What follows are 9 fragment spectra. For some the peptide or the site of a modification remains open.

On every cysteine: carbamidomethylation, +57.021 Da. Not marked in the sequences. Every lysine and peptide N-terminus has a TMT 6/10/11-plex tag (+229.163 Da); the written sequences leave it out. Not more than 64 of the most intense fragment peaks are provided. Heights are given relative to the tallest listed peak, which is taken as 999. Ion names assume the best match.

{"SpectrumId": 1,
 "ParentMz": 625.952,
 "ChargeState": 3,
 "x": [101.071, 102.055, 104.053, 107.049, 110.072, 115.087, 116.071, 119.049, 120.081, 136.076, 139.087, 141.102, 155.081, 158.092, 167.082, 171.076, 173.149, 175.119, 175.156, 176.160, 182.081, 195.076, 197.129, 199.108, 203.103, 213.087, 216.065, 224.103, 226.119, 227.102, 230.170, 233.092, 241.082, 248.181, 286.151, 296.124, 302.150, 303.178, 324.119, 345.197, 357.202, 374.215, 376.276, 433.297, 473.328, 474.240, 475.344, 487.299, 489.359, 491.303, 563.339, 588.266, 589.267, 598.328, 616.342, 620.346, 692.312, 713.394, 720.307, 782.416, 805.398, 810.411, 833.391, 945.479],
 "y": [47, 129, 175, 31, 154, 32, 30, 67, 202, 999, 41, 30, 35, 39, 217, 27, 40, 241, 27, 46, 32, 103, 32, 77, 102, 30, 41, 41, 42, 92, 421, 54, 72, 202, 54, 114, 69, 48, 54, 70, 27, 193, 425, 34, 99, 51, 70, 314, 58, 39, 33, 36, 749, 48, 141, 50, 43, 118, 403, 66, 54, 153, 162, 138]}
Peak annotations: 175.119 is y1, 303.178 is y2, 374.215 is y3, 487.299 is y4, 616.342 is y5, 713.394 is y6, 357.202 is y6 2+, 345.197 is b1, 474.240 is b2, 589.267 is b3, 720.307 is b4, 833.391 is b5, 158.092 is y1-NH3, 286.151 is y2-NH3, 598.328 is y5-H2O, 782.416 is y7-H3PO4, 945.479 is y8-H3PO4, 692.312 is a4, 805.398 is a5, 199.108 is int(PE-CO), 227.102 is int(PE), 101.071 is Q immonium, 102.055 is E immonium, 104.053 is M immonium, 136.076 is Y immonium, 230.170 is whole tag
Assignment: DEDMLYS(+79.97)PELAQR
Match confidence: high
Modifications: phosphorylation on S7 | Formula: C74[13C]4H124N18[15N]O30PS | Cleavages seen: 11 of 12 | Taxon: Homo sapiens

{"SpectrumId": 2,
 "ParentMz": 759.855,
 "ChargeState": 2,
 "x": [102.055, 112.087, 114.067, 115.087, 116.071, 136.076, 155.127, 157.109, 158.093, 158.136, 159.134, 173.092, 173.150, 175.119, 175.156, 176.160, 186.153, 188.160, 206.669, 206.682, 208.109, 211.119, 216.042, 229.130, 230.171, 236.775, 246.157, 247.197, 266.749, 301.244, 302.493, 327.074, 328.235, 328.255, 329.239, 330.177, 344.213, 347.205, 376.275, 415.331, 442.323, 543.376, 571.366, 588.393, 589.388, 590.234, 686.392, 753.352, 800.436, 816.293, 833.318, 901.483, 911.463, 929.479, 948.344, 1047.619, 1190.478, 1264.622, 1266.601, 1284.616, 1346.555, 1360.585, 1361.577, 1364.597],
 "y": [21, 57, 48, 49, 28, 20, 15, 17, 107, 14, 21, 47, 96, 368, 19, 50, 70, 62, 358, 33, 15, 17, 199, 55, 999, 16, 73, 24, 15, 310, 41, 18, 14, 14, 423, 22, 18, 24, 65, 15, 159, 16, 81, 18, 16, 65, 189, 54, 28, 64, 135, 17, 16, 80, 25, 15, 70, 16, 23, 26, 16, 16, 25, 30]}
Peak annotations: 175.119 is y1, 246.157 is y2, 347.205 is y3, 590.234 is y4, 833.318 is y6, 948.344 is y7, 1190.478 is y9, 329.239 is b1, 442.323 is b2, 571.366 is b3, 686.392 is b4, 800.436 is b5, 929.479 is b6, 157.109 is y1-H2O, 158.093 is y1-NH3, 229.130 is y2-NH3, 330.177 is y3-NH3, 816.293 is y6-NH3, 911.463 is b6-H2O, 301.244 is a1, 543.376 is a3, 901.483 is a6, 173.092 is int(TA), 102.055 is E immonium, 112.087 is R-NH3 immonium, 136.076 is Y immonium, 216.042 is Y(ph) immonium, 230.171 is whole tag
Assignment: VIEDNEY(+79.97)TAR
Match confidence: high
Modifications: phosphorylation on Y7 | Formula: C59[13C]4H101N15[15N]O25P | Cleavages seen: 9 of 9

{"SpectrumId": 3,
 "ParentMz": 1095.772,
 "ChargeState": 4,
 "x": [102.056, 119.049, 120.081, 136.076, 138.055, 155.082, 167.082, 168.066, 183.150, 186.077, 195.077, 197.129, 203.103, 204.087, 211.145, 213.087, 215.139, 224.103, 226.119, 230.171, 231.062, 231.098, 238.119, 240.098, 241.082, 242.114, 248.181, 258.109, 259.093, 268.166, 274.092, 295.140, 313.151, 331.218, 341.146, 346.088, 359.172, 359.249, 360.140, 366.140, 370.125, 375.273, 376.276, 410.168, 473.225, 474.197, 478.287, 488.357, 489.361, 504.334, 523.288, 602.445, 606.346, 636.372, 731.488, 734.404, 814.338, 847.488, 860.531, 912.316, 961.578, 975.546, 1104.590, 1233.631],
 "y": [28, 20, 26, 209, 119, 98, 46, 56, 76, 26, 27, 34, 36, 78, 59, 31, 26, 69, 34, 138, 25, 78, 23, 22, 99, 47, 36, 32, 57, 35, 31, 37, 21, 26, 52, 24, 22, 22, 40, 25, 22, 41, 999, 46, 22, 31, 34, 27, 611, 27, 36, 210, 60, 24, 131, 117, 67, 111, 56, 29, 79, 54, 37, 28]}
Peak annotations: nothing assigned
Assignment: no peptide assigned

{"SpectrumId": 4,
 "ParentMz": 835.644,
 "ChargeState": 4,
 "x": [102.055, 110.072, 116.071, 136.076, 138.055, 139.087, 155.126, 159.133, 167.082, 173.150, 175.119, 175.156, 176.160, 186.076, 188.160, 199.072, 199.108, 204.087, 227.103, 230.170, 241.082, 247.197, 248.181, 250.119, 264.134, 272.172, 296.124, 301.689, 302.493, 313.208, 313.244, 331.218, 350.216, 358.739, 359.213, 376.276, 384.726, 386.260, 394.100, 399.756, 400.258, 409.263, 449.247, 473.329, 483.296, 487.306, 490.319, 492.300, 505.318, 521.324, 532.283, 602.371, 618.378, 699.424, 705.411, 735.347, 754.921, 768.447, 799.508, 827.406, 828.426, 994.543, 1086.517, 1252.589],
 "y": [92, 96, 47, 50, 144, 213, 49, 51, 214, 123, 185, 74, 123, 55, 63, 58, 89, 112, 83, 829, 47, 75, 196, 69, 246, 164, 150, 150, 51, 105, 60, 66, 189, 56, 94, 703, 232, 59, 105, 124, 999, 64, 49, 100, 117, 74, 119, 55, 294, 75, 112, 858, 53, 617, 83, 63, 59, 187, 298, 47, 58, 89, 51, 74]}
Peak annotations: 376.276 is y1, 505.318 is y2, 602.371 is y3, 301.689 is y3 2+, 699.424 is y4, 350.216 is y4 2+, 359.213 is b1, 358.739 is b2 2+, 449.247 is b3 2+, 994.543 is b4, 487.306 is y2-H2O, 768.447 is y5-H3PO4, 384.726 is y5-H3PO4 2+, 799.508 is b3-H3PO4, 400.258 is b3-H3PO4 2+, 532.283 is b5-H3PO4 2+, 331.218 is a1, 199.108 is int(EP-CO), 227.103 is int(EP), 394.100 is int(PES(+79.97)), 828.426 is int(PKEED), 102.055 is E immonium, 230.170 is whole tag
Assignment: EKT(+79.97)PS(+79.97)PKEEDEEPES(+79.97)PPEK with an M+1 precursor
Match confidence: high
Modifications: phosphorylation on T3, phosphorylation on S5 and phosphorylation on S15 | Formula: C124[13C]16H227N26[15N]4O56P3 | Cleavages seen: 8 of 18 | Taxon: Homo sapiens

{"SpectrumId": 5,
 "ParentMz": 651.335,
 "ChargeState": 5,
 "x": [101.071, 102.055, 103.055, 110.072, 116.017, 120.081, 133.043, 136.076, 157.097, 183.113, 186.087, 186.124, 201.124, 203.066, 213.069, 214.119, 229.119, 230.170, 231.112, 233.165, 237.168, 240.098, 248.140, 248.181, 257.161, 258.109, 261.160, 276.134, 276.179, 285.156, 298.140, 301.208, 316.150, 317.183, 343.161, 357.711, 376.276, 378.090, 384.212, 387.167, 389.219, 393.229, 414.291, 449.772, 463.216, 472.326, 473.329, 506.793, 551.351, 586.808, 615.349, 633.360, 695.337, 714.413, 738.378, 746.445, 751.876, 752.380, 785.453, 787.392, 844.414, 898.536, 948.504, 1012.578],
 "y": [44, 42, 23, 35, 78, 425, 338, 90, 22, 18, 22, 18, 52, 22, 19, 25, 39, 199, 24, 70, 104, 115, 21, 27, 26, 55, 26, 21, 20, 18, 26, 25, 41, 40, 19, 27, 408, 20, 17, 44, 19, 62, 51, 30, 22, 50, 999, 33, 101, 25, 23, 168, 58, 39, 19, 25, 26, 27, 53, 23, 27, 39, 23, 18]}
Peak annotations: 376.276 is y1, 473.329 is y2, 237.168 is y2 2+, 633.360 is y3, 317.183 is y3 2+, 746.445 is y4, 948.504 is y6, 301.208 is b1, 414.291 is b2, 551.351 is b3, 276.179 is b3 2+, 714.413 is b4, 357.711 is b4 2+, 785.453 is b5, 393.229 is b5 2+, 898.536 is b6, 449.772 is b6 2+, 1012.578 is b7, 506.793 is b7 2+, 586.808 is b8 2+, 695.337 is b10 2+, 751.876 is b11 2+, 787.392 is b12 2+, 844.414 is b14 2+, 615.349 is y3-H2O, 157.097 is int(GV), 183.113 is int(IS-H2O), 186.087 is int(AGG), 201.124 is int(IS), 203.066 is int(SD), 214.119 is int(GGV), 229.119 is int(VE), 233.165 is int(FI-CO), 240.098 is int(EQ-H2O), 248.140 is int(QF-CO), 258.109 is int(EQ), 261.160 is int(FI), 276.134 is int(QF), 285.156 is int(AGGV), 298.140 is int(ISD-H2O), 316.150 is int(ISD), 343.161 is int(GGVE), 378.090 is int(CCG), 389.219 is int(QFI), 463.216 is int(FISD), 101.071 is Q immonium, 102.055 is E immonium, 110.072 is H immonium, 120.081 is F immonium, 133.043 is C(cam) immonium, 136.076 is Y immonium, 230.170 is whole tag, 752.380 is b11 2+ 13C
Assignment: AIHYALNCCGLAGGVEQFISDICPK with an M+1 precursor
Match confidence: high
Modifications: only the fixed ones | Formula: C137[13C]8H229N35[15N]2O41S3 | Cleavages seen: 17 of 24 | Taxon: Homo sapiens

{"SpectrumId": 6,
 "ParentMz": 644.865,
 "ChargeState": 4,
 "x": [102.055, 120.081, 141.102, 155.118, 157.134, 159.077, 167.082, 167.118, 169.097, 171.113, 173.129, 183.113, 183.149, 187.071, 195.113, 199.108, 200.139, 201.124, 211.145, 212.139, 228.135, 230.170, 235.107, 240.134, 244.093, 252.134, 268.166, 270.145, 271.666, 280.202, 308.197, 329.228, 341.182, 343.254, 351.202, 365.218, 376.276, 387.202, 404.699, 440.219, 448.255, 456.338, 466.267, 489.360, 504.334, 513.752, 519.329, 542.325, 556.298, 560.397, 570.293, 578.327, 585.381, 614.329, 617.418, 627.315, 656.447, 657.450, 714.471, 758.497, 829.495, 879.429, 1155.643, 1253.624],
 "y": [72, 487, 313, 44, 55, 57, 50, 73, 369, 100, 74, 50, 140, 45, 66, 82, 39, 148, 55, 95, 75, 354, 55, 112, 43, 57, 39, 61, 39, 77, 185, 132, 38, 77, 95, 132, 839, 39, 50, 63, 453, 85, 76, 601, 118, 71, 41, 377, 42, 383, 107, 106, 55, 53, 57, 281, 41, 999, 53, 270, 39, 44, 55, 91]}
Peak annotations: nothing assigned
Assignment: no confident match

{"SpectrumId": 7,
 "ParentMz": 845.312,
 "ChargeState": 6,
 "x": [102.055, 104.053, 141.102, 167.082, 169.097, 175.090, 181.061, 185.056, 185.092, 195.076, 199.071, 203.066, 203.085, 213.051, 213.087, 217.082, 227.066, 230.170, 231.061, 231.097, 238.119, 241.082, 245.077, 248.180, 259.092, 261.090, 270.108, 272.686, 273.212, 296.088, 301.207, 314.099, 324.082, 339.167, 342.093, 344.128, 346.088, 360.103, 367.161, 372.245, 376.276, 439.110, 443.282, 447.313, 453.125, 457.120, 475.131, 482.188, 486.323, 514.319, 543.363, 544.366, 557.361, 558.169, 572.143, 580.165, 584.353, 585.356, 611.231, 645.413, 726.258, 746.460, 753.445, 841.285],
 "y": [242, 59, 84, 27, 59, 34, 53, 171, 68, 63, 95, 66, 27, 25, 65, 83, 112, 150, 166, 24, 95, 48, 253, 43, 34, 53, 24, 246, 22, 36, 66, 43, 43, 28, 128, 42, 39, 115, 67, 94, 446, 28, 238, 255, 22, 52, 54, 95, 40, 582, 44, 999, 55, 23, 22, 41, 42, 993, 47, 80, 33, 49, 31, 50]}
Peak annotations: nothing assigned
Assignment: no reliable match

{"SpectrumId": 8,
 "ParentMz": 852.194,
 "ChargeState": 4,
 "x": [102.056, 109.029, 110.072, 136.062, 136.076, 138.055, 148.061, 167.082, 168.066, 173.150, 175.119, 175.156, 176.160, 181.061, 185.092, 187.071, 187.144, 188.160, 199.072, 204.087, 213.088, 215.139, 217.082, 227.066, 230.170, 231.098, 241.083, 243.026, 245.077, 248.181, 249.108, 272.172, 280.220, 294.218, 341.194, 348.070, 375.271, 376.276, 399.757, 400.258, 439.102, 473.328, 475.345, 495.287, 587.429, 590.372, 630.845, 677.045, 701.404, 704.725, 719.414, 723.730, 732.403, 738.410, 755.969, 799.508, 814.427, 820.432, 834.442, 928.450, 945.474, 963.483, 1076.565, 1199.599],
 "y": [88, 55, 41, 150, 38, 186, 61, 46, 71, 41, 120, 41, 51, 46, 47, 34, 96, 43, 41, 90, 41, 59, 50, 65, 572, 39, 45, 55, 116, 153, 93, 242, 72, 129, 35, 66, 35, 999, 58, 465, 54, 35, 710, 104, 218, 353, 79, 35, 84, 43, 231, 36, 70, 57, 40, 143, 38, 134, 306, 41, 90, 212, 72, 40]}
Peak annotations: nothing assigned
Assignment: unknown

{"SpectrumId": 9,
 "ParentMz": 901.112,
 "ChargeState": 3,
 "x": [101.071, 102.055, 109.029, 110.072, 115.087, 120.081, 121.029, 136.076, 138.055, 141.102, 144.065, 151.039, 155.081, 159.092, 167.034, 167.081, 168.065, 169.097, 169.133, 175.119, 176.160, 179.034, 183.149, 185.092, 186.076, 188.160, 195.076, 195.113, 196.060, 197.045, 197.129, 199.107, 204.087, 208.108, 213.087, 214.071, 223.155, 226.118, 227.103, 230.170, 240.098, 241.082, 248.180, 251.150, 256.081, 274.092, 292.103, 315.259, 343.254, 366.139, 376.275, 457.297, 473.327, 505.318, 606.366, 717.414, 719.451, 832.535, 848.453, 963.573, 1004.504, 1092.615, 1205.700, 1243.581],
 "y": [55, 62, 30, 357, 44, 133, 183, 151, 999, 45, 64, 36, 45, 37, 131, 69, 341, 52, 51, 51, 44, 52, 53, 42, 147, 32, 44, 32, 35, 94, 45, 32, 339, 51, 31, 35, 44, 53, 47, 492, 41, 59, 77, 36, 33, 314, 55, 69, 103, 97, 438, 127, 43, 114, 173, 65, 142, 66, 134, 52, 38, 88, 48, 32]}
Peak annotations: 376.275 is y1, 505.318 is y2, 606.366 is y3, 719.451 is y4, 832.535 is y5, 963.573 is y6, 1092.615 is y7, 1205.700 is y8, 343.254 is b1, 457.297 is b2, 717.414 is b4, 848.453 is b5, 1004.504 is b7-H3PO4, 315.259 is a1, 102.055 is E immonium, 110.072 is H immonium, 136.076 is Y immonium, 230.170 is whole tag
Assignment: INPYMSS(+79.97)PCHIEMILTEK
Match confidence: medium
Competing matches: INPYMS(+79.97)SPCHIEMILTEK - very low
The doubt is over which residue is modified.
Taxon: Homo sapiens

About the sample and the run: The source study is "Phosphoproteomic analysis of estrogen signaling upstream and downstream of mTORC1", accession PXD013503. The sample derives from Homo sapiens. Cells digested with trypsin, TMT-labelled, phosphopeptide-enriched and fractionated; LC-MS/MS on a Q Exactive. The instrument was Q Exactive.